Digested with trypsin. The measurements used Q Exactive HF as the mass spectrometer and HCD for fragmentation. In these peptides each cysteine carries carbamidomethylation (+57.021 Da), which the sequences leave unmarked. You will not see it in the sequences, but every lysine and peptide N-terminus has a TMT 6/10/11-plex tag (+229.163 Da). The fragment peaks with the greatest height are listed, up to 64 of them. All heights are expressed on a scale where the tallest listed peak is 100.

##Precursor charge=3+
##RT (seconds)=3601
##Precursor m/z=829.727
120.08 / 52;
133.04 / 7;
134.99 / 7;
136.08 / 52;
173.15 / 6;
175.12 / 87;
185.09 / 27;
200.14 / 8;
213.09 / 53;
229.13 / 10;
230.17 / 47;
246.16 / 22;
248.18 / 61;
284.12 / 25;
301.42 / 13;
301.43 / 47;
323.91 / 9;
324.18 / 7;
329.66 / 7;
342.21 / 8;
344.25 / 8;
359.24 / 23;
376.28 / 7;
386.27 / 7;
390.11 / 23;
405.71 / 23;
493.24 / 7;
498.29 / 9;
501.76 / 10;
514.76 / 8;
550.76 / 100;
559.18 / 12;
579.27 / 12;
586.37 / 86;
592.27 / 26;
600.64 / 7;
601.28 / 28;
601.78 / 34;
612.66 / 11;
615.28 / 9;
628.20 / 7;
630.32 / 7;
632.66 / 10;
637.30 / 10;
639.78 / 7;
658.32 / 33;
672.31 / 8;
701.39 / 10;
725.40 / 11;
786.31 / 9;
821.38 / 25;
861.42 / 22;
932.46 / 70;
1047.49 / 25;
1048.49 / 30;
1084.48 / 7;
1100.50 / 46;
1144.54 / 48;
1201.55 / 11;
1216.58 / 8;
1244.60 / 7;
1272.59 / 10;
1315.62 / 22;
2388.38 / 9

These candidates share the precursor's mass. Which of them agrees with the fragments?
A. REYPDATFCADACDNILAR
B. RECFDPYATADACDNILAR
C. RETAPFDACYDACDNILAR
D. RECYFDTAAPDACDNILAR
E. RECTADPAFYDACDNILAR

Answer: D (RECYFDTAAPDACDNILAR). For the b and y ions, the match counts are 10 for A, 9 for B, 9 for C, 17 for D and 9 for E.

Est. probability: 0.99
What each peak is:
mz,ion
175.12,y1 +R
246.16,y2 +A
359.24,y3 +L
586.37,y5 +NI
701.39,y6 +D
861.42,y7 +C
932.46,y8 +A
1047.49,y9 +D
1144.54,y10 +P
386.27,b1 +R
493.24,b5²⁺
1100.50,b6 +D
550.76,b6²⁺
1201.55,b7 +T
601.28,b7²⁺
1272.59,b8 +A
672.31,b9²⁺ +A
229.13,y2-NH3
342.21,y3-NH3
498.29,b2-NH3
658.32,b3-NH3
329.66,b3-NH3²⁺
821.38,b4-NH3
592.27,b7-H2O²⁺
1244.60,a8
185.09,internal PD-CO
213.09,internal PD
284.12,internal APD
390.11,internal CDN
559.18,internal PDACD
120.08,Imm-F
133.04,Imm-C(cam)
136.08,Imm-Y
230.17,whole tag
601.78,b7²⁺ 13C
1048.49,y9 13C